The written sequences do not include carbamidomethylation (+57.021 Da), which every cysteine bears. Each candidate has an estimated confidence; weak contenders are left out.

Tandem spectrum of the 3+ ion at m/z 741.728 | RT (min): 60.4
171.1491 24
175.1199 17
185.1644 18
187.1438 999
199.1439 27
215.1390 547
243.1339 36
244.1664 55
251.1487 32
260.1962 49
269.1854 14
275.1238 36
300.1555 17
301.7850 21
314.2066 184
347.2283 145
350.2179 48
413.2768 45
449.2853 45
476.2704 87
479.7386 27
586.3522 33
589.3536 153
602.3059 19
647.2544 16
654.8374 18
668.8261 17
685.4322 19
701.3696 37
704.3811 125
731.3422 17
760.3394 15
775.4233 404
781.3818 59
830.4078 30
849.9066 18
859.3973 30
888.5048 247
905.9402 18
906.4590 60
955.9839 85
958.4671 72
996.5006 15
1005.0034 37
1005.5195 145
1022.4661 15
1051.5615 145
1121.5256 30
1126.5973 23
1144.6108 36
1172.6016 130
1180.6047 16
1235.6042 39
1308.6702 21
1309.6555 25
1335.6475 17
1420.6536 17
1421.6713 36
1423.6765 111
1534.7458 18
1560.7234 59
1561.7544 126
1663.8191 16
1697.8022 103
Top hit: TLVVIHHDEQYLADIESLK 99%
Modified residues: none
Elemental formula: C100H159N25O32
Calculated mass: 2222.1583 Da
Matched intensity: 77%
Bond coverage: 15 of 18
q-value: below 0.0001
Protein's organism: Sordaria macrospora
Precursor neutral mass: 2222.162 Da
Order taken from the database: T1-L2, E9-Q10, L18-K19
Fragment matches:
171.1491 → int. VV-CO
187.1438 → a2
199.1439 → int. VV
215.1390 → b2
243.1339 → int. IE
251.1487 → int. IH
260.1962 → y2
275.1238 → int. HH
300.1555 → int. LAD
314.2066 → b3
347.2283 → y3
350.2179 → int. VIH
413.2768 → b4
449.2853 → int. VVIH
476.2704 → y4
589.3536 → y5
654.8374 → y11 2+
704.3811 → y6
775.4233 → y7
888.5048 → y8
905.9402 → y15 2+
996.5006 → y17-NH3 2+
1005.0034 → y17 2+
1051.5615 → y9
1144.6108 → a10
1172.6016 → b10
1308.6702 → y11
1335.6475 → b11
1423.6765 → y12
1560.7234 → y13
1697.8022 → y14

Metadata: Sample species: Sordaria macrospora. Enzyme used for proteolysis: trypsin.